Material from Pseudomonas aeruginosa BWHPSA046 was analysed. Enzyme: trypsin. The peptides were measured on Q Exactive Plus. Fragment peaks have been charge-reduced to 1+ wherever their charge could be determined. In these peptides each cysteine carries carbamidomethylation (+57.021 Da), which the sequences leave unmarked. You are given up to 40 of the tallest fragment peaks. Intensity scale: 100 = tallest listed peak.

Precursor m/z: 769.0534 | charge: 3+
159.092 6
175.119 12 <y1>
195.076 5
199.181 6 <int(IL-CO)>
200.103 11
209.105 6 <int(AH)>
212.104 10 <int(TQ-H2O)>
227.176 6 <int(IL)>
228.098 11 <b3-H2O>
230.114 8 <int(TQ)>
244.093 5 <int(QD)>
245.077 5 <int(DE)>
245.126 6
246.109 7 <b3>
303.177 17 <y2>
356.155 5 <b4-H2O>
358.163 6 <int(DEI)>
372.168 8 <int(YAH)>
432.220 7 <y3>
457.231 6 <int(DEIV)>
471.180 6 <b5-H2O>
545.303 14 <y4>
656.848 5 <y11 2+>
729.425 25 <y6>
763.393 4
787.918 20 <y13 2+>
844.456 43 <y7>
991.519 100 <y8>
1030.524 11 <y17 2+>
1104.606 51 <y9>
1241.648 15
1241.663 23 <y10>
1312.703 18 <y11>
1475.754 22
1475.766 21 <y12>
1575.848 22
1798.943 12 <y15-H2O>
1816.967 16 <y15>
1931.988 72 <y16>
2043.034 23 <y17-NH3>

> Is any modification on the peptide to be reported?
No, none to report.

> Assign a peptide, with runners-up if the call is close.
1. SGTQDEIVYAHIFDAILEQR 99%

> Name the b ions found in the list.
b3.